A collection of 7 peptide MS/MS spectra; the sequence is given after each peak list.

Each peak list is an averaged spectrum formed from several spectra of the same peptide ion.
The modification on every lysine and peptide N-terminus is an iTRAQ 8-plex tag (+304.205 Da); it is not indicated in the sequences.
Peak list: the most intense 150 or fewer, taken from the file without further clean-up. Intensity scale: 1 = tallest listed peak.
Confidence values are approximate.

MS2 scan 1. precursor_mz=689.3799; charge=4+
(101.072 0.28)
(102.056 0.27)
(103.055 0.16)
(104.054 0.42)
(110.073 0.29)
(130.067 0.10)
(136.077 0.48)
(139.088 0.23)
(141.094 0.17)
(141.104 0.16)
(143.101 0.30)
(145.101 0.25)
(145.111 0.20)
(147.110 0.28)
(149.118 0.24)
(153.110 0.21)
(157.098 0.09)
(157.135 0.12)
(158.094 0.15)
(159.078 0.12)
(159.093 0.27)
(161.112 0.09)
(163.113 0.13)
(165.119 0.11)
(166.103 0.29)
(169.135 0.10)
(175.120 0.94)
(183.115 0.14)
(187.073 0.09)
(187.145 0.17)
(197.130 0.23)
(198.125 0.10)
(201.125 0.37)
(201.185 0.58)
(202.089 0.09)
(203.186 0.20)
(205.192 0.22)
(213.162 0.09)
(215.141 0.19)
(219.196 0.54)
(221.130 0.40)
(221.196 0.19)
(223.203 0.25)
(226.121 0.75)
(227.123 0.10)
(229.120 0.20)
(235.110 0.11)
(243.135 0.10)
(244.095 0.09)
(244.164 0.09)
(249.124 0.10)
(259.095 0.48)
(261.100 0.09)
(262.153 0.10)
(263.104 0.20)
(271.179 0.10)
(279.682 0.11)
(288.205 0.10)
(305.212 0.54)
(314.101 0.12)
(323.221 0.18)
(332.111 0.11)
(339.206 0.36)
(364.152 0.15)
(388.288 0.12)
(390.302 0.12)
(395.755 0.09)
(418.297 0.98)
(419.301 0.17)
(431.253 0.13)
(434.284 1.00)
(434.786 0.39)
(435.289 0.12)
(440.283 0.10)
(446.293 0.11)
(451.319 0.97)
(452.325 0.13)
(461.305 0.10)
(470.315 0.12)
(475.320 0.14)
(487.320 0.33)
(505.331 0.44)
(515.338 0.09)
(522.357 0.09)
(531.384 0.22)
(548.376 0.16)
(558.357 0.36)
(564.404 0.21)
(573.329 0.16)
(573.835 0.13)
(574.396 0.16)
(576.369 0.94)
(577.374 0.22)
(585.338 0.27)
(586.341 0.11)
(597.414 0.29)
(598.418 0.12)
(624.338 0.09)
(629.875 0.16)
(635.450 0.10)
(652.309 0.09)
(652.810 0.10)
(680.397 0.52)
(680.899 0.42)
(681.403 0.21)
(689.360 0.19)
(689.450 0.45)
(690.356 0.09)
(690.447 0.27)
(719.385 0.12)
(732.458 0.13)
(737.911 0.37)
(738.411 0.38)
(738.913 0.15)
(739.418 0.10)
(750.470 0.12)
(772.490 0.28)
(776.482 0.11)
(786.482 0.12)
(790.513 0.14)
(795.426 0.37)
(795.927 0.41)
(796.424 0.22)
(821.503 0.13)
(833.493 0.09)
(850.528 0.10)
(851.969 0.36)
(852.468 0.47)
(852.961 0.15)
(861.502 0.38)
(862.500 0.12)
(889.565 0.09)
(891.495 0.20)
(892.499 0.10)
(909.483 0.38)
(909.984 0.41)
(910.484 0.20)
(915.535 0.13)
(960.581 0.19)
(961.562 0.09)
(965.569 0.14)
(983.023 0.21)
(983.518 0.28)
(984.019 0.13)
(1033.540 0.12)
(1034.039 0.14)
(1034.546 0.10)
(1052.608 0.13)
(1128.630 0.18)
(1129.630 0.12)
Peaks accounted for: 175.120 = y1 +R | 288.205 = y2 +L | 597.414 = y5 +PVI | 434.284 = y7^2+ +NR | 573.329 = y9^2+ +YD | 629.875 = y10^2+ +L | 680.397 = y11^2+ +T | 737.911 = y12^2+ +D | 795.426 = y13^2+ +D | 851.969 = y14^2+ +L | 909.483 = y15^2+ +D | 983.023 = y16^2+ +F | 1033.540 = y17^2+ +T | 418.297 = b1 +I | 505.331 = b2 +S | 576.369 = b3 +A | 790.513 = b5 +LT | 1052.608 = b7 +FD | 158.094 = y1-NH3 | 271.179 = y2-NH3 | 850.528 = y7-NH3 | 965.569 = y8-NH3 | 1128.630 = y9-NH3 | 487.320 = b2-H2O | 558.357 = b3-H2O | 772.490 = b5-H2O | 390.302 = a1 | 548.376 = a3 | 314.101 = internal DDT-H2O | 332.111 = internal DDT | 364.152 = internal TFD | 136.077 = immonium Y | 305.212 = cleaved tag | 419.301 = b1 isotope | 434.786 = y7^2+ isotope | 435.289 = y7^2+ 2nd isotope | 573.835 = y9^2+ isotope | 577.374 = b3 isotope | 598.418 = y5 isotope | 680.899 = y11^2+ isotope | 681.403 = y11^2+ 2nd isotope | 738.411 = y12^2+ isotope | 738.913 = y12^2+ 2nd isotope | 739.418 = y12^2+ 3rd isotope | 795.927 = y13^2+ isotope | 796.424 = y13^2+ 2nd isotope | 852.468 = y14^2+ isotope | 852.961 = y14^2+ 2nd isotope | 909.984 = y15^2+ isotope | 910.484 = y15^2+ 2nd isotope | 983.518 = y16^2+ isotope | 984.019 = y16^2+ 2nd isotope | 1034.039 = y17^2+ isotope | 1034.546 = y17^2+ 2nd isotope | 1129.630 = y9-NH3 isotope
Putative peptide: ISALTFDLDDTLYDNRPVILR (confident, 99%)
Intensity explained: 46% | Protein: 5-amino-6-(5-phospho-D-ribitylamino)uracil phosphatase YigB (yigB, P0ADP0) | Protein's organism: Escherichia coli

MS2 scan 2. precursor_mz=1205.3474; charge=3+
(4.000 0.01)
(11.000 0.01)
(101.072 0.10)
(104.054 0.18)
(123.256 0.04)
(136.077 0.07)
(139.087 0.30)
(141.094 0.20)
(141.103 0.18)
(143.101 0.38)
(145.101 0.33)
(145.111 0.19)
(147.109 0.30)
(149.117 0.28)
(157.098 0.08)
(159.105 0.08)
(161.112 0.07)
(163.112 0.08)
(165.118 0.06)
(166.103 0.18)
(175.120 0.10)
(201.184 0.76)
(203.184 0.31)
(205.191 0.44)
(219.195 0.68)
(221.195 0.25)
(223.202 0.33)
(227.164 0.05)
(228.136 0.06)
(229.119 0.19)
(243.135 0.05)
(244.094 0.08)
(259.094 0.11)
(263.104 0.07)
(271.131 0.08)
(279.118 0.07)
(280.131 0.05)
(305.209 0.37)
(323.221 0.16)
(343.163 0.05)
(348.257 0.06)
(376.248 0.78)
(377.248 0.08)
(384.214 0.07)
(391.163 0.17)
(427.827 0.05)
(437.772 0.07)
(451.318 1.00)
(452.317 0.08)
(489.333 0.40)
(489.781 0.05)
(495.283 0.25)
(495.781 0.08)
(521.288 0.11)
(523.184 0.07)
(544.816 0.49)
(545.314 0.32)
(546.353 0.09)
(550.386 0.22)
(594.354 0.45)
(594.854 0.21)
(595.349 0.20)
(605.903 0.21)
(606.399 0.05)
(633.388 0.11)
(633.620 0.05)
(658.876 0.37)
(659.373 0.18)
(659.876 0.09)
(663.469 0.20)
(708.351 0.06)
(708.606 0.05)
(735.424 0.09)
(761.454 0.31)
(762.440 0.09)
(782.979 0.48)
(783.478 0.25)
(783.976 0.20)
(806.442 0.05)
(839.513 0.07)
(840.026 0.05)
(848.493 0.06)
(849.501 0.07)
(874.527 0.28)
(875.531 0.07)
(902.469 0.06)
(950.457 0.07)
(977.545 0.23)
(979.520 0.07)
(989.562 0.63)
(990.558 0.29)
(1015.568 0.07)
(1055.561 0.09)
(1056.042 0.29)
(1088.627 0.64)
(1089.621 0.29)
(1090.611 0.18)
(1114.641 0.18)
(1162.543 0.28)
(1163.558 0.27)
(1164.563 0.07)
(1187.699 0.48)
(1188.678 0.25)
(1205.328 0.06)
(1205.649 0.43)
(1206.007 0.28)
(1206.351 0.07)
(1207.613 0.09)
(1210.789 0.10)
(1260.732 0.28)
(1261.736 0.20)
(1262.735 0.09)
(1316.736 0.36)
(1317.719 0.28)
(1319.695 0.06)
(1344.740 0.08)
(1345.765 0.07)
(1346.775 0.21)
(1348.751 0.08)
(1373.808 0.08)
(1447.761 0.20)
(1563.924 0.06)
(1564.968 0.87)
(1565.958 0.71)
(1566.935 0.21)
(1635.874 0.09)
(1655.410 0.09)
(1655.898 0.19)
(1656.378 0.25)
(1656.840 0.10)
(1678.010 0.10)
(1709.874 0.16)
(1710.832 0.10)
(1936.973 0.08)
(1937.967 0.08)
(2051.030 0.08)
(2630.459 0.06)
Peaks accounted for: 451.318 = y1 +K | 550.386 = y2 +V | 663.469 = y3 +I | 1210.789 = y5 +KD | 605.903 = y5^2+ | 1564.968 = y9 | 782.979 = y9^2+ | 1678.010 = y10 +I | 839.513 = y10^2+ | 376.248 = b1 +A | 489.333 = b2 +L | 546.353 = b3 +G | 633.388 = b4 +S | 761.454 = b5 +Q | 874.527 = b6 +I | 989.562 = b7 +D | 1088.627 = b8 +V | 1187.699 = b9 +V | 1316.736 = b10 +E | 1447.761 = b11 +M | 1709.874 = b13 +FD | 1936.973 = b15 +QV | 348.257 = a1 | 343.163 = internal DQV | 391.163 = internal FDQ | 523.184 = internal EMFD | 101.072 = immonium Q | 104.054 = immonium M | 305.209 = cleaved tag | 377.248 = b1 isotope | 452.317 = y1 isotope | 606.399 = y5^2+ isotope | 783.478 = y9^2+ isotope | 783.976 = y9^2+ 2nd isotope | 840.026 = y10^2+ isotope | 875.531 = b6 isotope | 990.558 = b7 isotope | 1089.621 = b8 isotope | 1090.611 = b8 2nd isotope | 1317.719 = b10 isotope | 1565.958 = y9 isotope | 1937.967 = b15 isotope
Putative peptide: ALGSQIDVVEMFDQVIPAADKDIVK (confident, 99%)
Intensity explained: 42% | Protein: Dihydrolipoyl dehydrogenase (lpdA, P0A9P0) | Protein's organism: Escherichia coli

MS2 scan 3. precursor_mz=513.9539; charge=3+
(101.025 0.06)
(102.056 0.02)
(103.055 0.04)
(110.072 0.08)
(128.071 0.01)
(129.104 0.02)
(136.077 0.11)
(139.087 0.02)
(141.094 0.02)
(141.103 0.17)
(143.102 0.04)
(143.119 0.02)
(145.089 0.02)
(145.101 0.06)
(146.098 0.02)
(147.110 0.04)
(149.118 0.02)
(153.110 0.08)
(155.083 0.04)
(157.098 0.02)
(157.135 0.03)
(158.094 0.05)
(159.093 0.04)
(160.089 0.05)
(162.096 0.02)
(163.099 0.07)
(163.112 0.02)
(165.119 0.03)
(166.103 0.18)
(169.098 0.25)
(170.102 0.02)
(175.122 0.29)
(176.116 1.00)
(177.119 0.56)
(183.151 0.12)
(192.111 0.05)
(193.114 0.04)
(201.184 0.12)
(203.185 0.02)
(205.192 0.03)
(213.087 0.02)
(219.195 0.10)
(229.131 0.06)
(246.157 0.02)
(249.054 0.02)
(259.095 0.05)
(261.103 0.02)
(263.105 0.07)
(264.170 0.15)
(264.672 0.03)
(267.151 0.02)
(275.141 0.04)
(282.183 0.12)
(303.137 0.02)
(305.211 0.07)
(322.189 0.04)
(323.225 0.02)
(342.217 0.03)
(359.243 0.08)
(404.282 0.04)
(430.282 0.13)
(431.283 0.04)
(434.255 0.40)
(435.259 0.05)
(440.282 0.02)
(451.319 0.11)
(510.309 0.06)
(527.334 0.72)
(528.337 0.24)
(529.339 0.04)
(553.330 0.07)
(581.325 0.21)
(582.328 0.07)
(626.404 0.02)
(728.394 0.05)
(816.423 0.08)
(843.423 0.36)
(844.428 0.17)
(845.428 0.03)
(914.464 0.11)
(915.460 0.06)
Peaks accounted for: 175.122 = y1 +R | 246.157 = y2 +A | 359.243 = y3 +L | 430.282 = y4 +A | 527.334 = y5 +P | 264.170 = y5^2+ | 626.404 = y6 +V | 434.255 = b1 +E | 581.325 = b2 +F | 728.394 = b3 +F | 843.423 = b4 +D | 914.464 = b5 +A | 158.094 = y1-NH3 | 229.131 = y2-NH3 | 342.217 = y3-NH3 | 510.309 = y5-NH3 | 553.330 = a2 | 141.103 = internal PA-CO | 169.098 = internal PA | 263.105 = internal FD | 282.183 = internal PAL | 102.056 = immonium E | 305.211 = cleaved tag | 170.102 = internal PA isotope | 264.672 = y5^2+ isotope | 431.283 = y4 isotope | 435.259 = b1 isotope | 528.337 = y5 isotope | 529.339 = y5 2nd isotope | 582.328 = b2 isotope | 844.428 = b4 isotope | 845.428 = b4 2nd isotope | 915.460 = b5 isotope
Putative peptide: EFFDAVPALAR (confident, 99%)
Intensity explained: 54% | Protein: UvrABC system protein A (uvrA, P0A698) | Protein's organism: Escherichia coli

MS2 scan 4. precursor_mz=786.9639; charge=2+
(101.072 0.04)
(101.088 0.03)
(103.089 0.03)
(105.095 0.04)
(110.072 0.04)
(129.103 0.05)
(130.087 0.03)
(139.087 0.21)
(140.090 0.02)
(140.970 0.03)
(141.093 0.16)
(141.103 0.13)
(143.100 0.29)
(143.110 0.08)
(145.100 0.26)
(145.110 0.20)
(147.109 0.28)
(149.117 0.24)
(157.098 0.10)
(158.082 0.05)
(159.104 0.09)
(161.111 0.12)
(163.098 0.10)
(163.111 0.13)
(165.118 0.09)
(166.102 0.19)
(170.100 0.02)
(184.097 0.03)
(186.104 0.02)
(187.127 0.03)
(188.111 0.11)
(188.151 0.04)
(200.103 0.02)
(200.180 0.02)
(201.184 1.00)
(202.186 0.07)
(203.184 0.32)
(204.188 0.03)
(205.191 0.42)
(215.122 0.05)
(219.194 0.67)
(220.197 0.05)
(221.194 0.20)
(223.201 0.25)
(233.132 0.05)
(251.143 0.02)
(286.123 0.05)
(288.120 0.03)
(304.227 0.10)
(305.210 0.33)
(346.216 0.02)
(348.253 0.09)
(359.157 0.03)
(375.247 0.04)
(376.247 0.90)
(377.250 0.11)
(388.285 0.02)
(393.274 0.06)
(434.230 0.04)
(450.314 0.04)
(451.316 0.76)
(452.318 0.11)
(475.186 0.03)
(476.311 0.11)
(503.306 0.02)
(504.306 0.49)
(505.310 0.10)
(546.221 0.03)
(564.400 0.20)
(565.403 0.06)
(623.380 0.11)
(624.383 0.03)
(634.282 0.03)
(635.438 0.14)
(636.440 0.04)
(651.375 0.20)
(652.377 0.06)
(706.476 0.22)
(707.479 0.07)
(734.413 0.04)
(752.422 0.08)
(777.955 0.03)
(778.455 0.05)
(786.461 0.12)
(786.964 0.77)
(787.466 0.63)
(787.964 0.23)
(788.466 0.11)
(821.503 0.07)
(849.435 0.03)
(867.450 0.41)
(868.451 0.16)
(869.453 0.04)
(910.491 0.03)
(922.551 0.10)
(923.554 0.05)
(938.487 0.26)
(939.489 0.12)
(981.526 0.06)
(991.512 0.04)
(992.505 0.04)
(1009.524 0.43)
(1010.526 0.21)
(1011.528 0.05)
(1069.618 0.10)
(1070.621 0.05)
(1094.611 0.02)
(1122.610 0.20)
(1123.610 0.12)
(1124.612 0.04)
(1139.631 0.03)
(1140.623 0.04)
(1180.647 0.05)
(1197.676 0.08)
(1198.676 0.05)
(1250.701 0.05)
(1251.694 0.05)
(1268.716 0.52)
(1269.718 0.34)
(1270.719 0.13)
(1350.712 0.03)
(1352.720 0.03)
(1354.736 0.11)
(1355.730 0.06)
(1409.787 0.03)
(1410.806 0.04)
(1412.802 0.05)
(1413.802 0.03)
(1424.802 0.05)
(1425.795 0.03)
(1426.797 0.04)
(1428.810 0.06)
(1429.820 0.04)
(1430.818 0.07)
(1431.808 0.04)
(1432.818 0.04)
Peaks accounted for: 451.316 = y1 +K | 564.400 = y2 +I | 635.438 = y3 +A | 706.476 = y4 +A | 821.503 = y5 +D | 922.551 = y6 +T | 1069.618 = y7 +F | 1197.676 = y8 +Q | 376.247 = b1 +A | 504.306 = b2 +Q | 651.375 = b3 +F | 752.422 = b4 +T | 867.450 = b5 +D | 938.487 = b6 +A | 1009.524 = b7 +A | 1122.610 = b8 +I | 1180.647 = y8-NH3 | 734.413 = b4-H2O | 849.435 = b5-H2O | 991.512 = b7-H2O | 992.505 = b7-NH3 | 348.253 = a1 | 476.311 = a2 | 623.380 = a3 | 910.491 = a6 | 981.526 = a7 | 1094.611 = a8 | 777.955 = precursor-H2O^2+ | 778.455 = precursor-NH3^2+ | 786.964 = precursor^2+ | 288.120 = internal TDA | 359.157 = internal TDAA | 101.072 = immonium Q | 305.210 = cleaved tag | 377.250 = b1 isotope | 452.318 = y1 isotope | 505.310 = b2 isotope | 565.403 = y2 isotope | 624.383 = a3 isotope | 636.440 = y3 isotope | 652.377 = b3 isotope | 707.479 = y4 isotope | 787.466 = precursor^2+ isotope | 787.964 = precursor^2+ 2nd isotope | 788.466 = precursor^2+ 3rd isotope | 868.451 = b5 isotope | 869.453 = b5 2nd isotope | 923.554 = y6 isotope | 939.489 = b6 isotope | 1010.526 = b7 isotope | 1011.528 = b7 2nd isotope | 1070.621 = y7 isotope | 1123.610 = b8 isotope | 1124.612 = b8 2nd isotope | 1198.676 = y8 isotope
Putative peptide: AQFTDAAIK (confident, 99%)
Intensity explained: 50% | Protein: Superoxide dismutase [Fe] (sodB, P0AGD3) | Protein's organism: Escherichia coli

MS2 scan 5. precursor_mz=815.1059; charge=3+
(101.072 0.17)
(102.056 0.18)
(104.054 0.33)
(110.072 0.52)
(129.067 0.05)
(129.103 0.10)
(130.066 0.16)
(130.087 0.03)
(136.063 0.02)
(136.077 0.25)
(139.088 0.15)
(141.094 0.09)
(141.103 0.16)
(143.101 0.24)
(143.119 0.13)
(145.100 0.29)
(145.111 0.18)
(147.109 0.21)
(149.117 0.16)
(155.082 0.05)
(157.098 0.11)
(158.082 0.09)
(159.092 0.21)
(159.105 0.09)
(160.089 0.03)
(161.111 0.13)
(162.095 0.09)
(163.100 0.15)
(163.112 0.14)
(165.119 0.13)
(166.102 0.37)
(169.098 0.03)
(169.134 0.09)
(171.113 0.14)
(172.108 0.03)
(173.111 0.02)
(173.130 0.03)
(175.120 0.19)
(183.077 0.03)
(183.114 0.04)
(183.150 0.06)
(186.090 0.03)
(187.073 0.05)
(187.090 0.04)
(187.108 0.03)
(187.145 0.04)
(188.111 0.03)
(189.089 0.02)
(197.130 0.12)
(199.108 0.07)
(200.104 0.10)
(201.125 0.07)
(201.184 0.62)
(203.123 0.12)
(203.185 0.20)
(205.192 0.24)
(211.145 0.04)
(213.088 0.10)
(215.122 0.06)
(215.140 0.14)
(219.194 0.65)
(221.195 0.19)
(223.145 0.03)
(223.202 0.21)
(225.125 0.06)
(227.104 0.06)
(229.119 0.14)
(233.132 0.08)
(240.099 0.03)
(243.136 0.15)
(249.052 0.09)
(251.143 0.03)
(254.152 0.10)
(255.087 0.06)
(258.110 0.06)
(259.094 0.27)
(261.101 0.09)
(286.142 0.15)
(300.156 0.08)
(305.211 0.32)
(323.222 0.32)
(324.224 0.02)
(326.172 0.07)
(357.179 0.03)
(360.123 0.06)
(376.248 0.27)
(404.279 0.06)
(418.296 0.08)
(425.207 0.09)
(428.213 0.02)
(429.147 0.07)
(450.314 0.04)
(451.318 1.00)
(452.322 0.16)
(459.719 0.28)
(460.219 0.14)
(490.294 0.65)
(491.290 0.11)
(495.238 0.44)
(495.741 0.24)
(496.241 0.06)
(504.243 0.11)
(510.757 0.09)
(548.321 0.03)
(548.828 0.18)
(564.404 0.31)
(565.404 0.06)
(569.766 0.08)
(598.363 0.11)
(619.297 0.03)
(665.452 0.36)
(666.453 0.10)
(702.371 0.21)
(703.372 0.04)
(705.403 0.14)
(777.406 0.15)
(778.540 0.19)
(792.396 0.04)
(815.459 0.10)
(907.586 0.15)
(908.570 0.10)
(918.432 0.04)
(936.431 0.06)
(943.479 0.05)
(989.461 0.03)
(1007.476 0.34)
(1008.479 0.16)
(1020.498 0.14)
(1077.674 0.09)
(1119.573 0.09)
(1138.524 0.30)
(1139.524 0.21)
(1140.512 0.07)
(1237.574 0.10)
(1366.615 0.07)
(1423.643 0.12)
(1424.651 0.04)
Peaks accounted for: 451.318 = y1 +K | 564.404 = y2 +L | 665.452 = y3 +T | 778.540 = y4 +L | 907.586 = y5 +E | 1077.674 = y7 +GI | 376.248 = b1 +A | 490.294 = b2 +N | 702.371 = b4 +PD | 936.431 = b6 +M(ox)S | 1007.476 = b7 +A | 1138.524 = b8 +M | 1237.574 = b9 +V | 1366.615 = b10 +E | 1423.643 = b11 +G | 918.432 = b6-H2O | 943.479 = b7-CH4SO | 989.461 = b7-H2O | 286.142 = internal VEG | 300.156 = internal EGI | 360.123 = internal PDM(ox) | 102.056 = immonium E | 104.054 = immonium M | 305.211 = cleaved tag | 452.322 = y1 isotope | 491.290 = b2 isotope | 565.404 = y2 isotope | 666.453 = y3 isotope | 703.372 = b4 isotope | 1008.479 = b7 isotope | 1139.524 = b8 isotope | 1140.512 = b8 2nd isotope | 1424.651 = b11 isotope
Putative peptide: ANPDM(ox)SAMVEGIELTLK (confident, 99%)
Intensity explained: 33% | Protein: Protein GrpE (grpE, P09372) | Protein's organism: Escherichia coli

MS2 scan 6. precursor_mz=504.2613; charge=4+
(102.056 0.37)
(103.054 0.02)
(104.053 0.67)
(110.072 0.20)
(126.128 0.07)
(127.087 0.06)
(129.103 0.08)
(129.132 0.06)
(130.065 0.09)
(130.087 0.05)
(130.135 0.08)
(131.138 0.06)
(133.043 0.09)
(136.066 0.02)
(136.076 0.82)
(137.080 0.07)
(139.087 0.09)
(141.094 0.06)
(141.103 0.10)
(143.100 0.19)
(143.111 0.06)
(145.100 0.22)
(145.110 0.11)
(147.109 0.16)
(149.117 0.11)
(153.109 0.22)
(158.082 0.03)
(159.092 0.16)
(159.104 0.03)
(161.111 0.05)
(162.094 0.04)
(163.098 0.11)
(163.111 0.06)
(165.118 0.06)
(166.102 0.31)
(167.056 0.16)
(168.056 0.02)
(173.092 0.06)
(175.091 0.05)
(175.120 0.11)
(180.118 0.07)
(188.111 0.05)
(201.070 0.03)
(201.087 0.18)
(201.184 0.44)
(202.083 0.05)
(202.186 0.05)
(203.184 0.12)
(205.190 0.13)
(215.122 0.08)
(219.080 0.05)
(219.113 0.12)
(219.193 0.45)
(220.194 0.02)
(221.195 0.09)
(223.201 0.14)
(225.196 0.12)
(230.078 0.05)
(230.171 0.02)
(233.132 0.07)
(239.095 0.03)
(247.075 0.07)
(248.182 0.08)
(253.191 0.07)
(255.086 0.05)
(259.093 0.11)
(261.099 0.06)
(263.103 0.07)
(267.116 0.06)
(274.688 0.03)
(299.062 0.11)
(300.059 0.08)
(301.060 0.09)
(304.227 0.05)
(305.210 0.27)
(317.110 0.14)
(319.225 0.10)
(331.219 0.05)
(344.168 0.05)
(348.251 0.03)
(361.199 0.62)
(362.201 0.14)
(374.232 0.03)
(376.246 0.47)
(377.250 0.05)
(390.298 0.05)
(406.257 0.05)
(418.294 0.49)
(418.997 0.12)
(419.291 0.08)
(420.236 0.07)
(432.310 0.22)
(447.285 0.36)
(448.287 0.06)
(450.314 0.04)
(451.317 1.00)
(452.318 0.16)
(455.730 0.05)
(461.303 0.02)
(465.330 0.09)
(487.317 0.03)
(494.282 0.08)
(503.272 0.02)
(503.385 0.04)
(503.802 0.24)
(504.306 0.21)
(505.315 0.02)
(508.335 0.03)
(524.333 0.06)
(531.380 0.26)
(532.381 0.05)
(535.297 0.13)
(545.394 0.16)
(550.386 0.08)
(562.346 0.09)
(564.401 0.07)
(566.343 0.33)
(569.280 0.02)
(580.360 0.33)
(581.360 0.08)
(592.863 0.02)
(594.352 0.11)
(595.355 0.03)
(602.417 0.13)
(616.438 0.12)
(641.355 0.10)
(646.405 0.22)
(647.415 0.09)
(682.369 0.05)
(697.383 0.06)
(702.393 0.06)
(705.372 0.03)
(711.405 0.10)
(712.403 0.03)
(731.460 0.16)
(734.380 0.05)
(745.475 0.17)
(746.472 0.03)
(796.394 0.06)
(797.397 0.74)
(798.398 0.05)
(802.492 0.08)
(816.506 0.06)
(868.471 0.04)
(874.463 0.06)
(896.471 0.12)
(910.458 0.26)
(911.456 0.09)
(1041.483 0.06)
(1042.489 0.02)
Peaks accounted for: 451.317 = y1 +K | 580.360 = y2 +E | 711.405 = y3 +M | 874.463 = y4 +Y | 376.246 = b1 +A | 447.285 = b2 +A | 594.352 = b3 +F | 910.458 = b6 +SND | 1041.483 = b7 +M | 562.346 = y2-H2O | 348.251 = a1 | 419.291 = a2 | 317.110 = internal SND | 102.056 = immonium E | 104.053 = immonium M | 136.076 = immonium Y | 305.210 = cleaved tag | 137.080 = immonium Y isotope | 377.250 = b1 isotope | 448.287 = b2 isotope | 452.318 = y1 isotope | 581.360 = y2 isotope | 595.355 = b3 isotope | 712.403 = y3 isotope | 911.456 = b6 isotope | 1042.489 = b7 isotope
Putative peptide: AAFSNDMVYMEK (confident, 99%)
Intensity explained: 30% | Protein: Biotin carboxylase (accC, P24182) | Protein's organism: Escherichia coli

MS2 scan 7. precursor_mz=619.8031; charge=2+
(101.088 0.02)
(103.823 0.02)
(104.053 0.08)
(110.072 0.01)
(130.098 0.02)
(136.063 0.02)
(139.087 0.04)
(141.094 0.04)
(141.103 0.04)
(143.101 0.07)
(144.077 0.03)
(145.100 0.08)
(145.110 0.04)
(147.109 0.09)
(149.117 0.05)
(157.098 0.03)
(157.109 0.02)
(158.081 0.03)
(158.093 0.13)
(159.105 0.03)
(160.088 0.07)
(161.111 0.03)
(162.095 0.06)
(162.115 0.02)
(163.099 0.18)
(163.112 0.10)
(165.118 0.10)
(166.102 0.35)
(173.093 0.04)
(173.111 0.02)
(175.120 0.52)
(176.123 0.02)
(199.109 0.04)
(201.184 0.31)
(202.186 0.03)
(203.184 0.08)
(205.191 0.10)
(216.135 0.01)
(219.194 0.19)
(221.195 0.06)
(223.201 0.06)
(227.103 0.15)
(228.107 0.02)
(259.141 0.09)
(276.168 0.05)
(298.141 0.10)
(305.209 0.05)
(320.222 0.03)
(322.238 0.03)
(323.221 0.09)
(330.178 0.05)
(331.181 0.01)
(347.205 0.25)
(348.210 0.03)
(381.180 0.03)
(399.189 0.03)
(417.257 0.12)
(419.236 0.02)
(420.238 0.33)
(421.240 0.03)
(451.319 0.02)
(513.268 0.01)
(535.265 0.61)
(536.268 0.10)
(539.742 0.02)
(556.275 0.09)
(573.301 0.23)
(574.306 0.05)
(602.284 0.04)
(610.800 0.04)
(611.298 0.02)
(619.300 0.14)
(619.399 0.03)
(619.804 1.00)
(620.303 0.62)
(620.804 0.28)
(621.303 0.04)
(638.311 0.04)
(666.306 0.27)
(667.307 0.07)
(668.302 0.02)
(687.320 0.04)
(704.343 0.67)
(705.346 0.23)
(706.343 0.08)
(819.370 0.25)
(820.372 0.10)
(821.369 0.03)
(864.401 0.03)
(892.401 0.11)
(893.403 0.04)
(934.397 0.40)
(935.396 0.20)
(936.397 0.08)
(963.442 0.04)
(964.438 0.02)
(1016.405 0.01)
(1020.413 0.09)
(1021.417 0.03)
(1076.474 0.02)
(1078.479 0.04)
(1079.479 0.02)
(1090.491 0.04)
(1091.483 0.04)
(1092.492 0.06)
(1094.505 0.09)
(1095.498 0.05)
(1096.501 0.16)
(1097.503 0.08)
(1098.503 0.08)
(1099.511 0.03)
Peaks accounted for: 175.120 = y1 +R | 276.168 = y2 +T | 347.205 = y3 +A | 573.301 = y5 +PE | 704.343 = y6 +M | 819.370 = y7 +D | 420.238 = b1 +D | 535.265 = b2 +D | 666.306 = b3 +M | 892.401 = b5 +PE | 963.442 = b6 +A | 157.109 = y1-H2O | 158.093 = y1-NH3 | 259.141 = y2-NH3 | 330.178 = y3-NH3 | 556.275 = y5-NH3 | 687.320 = y6-NH3 | 638.311 = a3 | 864.401 = a5 | 610.800 = precursor-H2O^2+ | 619.804 = precursor^2+ | 145.100 = internal AT-CO | 173.093 = internal AT | 199.109 = internal PE-CO | 227.103 = internal PE | 298.141 = internal PEA | 399.189 = internal PEAT | 104.053 = immonium M | 305.209 = cleaved tag | 176.123 = y1 isotope | 228.107 = internal PE isotope | 331.181 = y3-NH3 isotope | 348.210 = y3 isotope | 421.240 = b1 isotope | 536.268 = b2 isotope | 574.306 = y5 isotope | 611.298 = precursor-H2O^2+ isotope | 620.303 = precursor^2+ isotope | 620.804 = precursor^2+ 2nd isotope | 621.303 = precursor^2+ 3rd isotope | 667.307 = b3 isotope | 668.302 = b3 2nd isotope | 705.346 = y6 isotope | 706.343 = y6 2nd isotope | 820.372 = y7 isotope | 821.369 = y7 2nd isotope | 893.403 = b5 isotope | 964.438 = b6 isotope
Putative peptide: DDMPEATR (confident, 99%)
Intensity explained: 62% | Protein: LPS-assembly protein LptD (lptD, P31554) | Protein's organism: Escherichia coli

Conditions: The sample was obtained from Escherichia coli. Ion dissociation was performed by HCD.